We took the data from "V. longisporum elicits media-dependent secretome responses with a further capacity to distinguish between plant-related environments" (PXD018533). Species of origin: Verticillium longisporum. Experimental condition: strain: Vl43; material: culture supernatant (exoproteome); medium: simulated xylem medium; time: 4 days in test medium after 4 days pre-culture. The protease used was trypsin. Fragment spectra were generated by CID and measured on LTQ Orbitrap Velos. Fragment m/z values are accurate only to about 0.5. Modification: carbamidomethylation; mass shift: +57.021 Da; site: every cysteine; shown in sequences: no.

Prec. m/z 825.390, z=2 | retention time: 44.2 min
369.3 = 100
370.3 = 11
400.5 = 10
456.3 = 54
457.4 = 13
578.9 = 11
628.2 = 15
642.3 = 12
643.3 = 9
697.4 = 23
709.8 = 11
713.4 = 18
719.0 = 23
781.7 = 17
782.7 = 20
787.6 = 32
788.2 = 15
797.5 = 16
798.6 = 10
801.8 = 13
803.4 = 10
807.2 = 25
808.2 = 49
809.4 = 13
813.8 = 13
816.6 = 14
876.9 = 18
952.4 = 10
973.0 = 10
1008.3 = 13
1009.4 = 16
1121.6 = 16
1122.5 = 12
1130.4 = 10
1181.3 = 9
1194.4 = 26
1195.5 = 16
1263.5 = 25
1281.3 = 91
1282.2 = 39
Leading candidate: NVWQ(deam)TGSYAWSPPR (90%) / N(deam)VWQTGSYAWSPPR (5%)
The fragments leave the site open.
Modifications: deamidation on Q4
Molecular formula: C76H104N20O22
Neutral mass: 1648.765 Da
Interpreted peaks under the best match: y3+ (369.3), y3+ 13C (370.3), y4+ (456.3), y4+ 13C (457.4), y5+ (642.3), y6+ (713.4), y12++ (719.0), parent-H2O++ (816.6), y10+ (1121.6), y10+ 13C (1122.5), b10+ (1194.4), b10+ 13C (1195.5), b11-H2O+ (1263.5)